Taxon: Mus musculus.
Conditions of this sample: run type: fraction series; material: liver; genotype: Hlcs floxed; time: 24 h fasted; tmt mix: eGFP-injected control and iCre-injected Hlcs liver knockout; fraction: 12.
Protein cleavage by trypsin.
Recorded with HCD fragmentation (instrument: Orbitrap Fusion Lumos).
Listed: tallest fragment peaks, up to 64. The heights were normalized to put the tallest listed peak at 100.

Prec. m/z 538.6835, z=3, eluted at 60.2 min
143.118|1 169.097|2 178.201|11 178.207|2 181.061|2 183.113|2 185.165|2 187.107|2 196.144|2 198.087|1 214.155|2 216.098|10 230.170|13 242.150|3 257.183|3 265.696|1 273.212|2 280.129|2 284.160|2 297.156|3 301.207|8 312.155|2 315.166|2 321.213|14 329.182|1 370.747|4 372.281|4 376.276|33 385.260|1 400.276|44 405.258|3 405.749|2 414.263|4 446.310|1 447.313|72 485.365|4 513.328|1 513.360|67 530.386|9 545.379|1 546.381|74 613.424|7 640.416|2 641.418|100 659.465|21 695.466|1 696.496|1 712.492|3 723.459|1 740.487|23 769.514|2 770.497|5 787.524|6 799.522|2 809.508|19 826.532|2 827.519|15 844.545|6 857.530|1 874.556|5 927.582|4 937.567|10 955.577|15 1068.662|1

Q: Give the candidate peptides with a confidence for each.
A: [TMT6plex]-AVIQVSQIVAK[TMT6plex]
P(correct): 99%

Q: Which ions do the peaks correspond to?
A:
- 376.28: y1
- 447.31: y2
- 546.38: y3
- 659.47: y4
- 787.52: y5
- 874.56: y6
- 301.21: b1
- 400.28: b2
- 513.36: b3
- 641.42: b4
- 740.49: b5
- 827.52: b6
- 955.58: b7
- 1068.66: b8
- 770.50: y5-17
- 857.53: y6-17
- 723.46: b5-17
- 809.51: b6-18
- 937.57: b7-18
- 273.21: a1
- 372.28: a2
- 485.37: a3
- 613.42: a4
- 712.49: a5
- 799.52: a6
- 927.58: a7
- 169.10: int(VS-18)
- 187.11: int(VS)
- 198.09: int(SQ-18)
- 214.16: int(IQ-28)
- 216.10: int(SQ)
- 242.15: int(IQ)
- 297.16: int(QVS-18)
- 315.17: int(QVS)
- 329.18: int(SQI)
- 230.17: whole tag

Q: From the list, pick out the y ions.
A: y1, y2, y3, y4, y5 and y6.

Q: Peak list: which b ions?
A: b1, b2, b3, b4, b5, b6, b7 and b8.